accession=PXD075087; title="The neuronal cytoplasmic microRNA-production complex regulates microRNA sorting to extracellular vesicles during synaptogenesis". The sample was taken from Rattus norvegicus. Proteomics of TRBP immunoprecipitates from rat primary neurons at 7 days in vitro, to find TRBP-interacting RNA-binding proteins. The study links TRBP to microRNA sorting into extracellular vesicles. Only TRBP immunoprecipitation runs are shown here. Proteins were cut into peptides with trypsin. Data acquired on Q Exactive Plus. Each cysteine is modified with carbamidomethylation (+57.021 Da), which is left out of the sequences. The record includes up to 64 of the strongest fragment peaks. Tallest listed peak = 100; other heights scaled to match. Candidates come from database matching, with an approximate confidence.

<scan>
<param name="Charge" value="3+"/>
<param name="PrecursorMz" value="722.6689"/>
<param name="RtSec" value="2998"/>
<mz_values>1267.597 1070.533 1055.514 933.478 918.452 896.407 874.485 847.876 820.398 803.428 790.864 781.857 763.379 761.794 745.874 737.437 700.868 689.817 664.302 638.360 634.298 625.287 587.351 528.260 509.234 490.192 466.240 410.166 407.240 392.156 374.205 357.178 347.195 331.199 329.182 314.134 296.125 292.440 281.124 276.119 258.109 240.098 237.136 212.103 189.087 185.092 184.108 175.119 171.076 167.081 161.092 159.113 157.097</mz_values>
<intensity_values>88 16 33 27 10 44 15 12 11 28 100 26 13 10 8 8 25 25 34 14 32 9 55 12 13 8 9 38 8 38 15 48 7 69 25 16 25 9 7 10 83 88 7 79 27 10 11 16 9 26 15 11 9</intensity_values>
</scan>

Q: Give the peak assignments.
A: [(175.119, "y_1"), (587.351, "y_5"), (803.428, "y_7"), (918.452, "y_8"), (1055.514, "y_9"), (528.260, "y_9++"), (1267.597, "y_11"), (634.298, "y_11++"), (790.864, "y_14++"), (896.407, "y_16++"), (189.087, "b_2"), (276.119, "b_3"), (689.817, "y_12-H2O++"), (781.857, "y_14-H2O++"), (171.076, "b_2-H2O"), (258.109, "b_3-H2O"), (357.178, "b_4-H2O"), (161.092, "a_2"), (157.097, "int PS-CO"), (167.081, "int PS-H2O"), (184.108, "int PN-CO"), (185.092, "int PS"), (212.103, "int PN"), (296.125, "int PSE-H2O"), (314.134, "int PSE")]

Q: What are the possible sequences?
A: TSSVPNPSEPDHDTDAVLER
Match confidence: very high, 99%
Other contenders: none

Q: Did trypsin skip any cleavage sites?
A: Count: 0.

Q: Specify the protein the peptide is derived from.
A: Vir like m6A methyltransferase associated (Virma, D3ZKC9), residues 703 to 722; the same sequence is also encoded elsewhere (other genes: 1).

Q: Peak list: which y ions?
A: y1, y5, y7, y8, y9, y11, y14 and y16.